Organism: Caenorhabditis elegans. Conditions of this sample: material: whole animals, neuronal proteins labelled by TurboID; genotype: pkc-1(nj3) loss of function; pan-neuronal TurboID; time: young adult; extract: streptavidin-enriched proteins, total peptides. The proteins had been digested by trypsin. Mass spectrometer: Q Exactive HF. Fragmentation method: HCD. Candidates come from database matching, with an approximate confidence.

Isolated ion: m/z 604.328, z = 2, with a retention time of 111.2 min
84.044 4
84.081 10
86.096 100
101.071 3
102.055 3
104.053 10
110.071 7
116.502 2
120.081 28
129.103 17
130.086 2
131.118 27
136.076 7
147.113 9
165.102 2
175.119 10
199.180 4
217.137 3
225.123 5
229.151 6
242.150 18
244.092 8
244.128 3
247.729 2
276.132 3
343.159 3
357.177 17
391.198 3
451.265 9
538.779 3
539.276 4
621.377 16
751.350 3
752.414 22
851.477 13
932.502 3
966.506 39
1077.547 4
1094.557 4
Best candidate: IQDVMGIYIR - 99%
Modifications: none
Chemical formula: C54H90N14O15S
Calculated monoisotopic mass: 1206.6431 Da
Share of listed intensity explained: 68%
Bond coverage: 7 of 9
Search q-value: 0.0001
Protein: Activator of Hsp90 ATPase AHSA1-like N-terminal domain-containing protein (ahsa-1, Q93168)
Residues: 146-155
Observed mass: 1206.641 Da
Labelled peaks: immonium Q-NH3 84.044 | immonium L/I 86.096 | immonium Q 101.071 | immonium M 104.053 | immonium Y 136.076 | y_1 175.119 | b_2-NH3 225.123 | b_2 242.150 | internal-QD 244.092 | internal-QDV 343.159 | b_3 357.177 | y_3 451.265 | y_9-H2O++ 538.779 | y_9-NH3++ 539.276 | y_5 621.377 | y_6 752.414 | y_7 851.477 | y_8 966.506 | y_9-NH3 1077.547 | y_9 1094.557